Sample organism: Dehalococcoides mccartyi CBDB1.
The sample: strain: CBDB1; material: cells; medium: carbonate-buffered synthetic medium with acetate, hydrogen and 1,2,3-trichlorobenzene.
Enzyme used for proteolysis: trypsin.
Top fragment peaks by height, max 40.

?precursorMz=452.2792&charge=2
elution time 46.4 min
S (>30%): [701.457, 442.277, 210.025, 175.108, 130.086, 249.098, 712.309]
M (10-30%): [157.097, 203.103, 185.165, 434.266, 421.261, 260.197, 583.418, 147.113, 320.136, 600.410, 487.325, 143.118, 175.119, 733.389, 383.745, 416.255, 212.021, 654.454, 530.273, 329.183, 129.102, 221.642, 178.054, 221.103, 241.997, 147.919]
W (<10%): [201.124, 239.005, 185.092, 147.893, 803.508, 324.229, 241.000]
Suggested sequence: TTTLNILK
How sure: 98%
Chemical formula: C40H74N10O13
Calculated monoisotopic mass: 902.5437 Da
Share of listed intensity explained: 36%
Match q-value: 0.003
Organism: Dehalococcoides mccartyi
Neutral mass: 902.544 Da
Order taken from the database: N5-I6
Peak assignments: y1-H2O+ 129.10, y1-NH3+ 130.09, y1+ 147.11, a2+ 175.11, b2-H2O+ 185.09, b2+ 203.10, y2+ 260.20, TLN internal 329.18, y4+ 487.33, y5+ 600.41, y6+ 701.46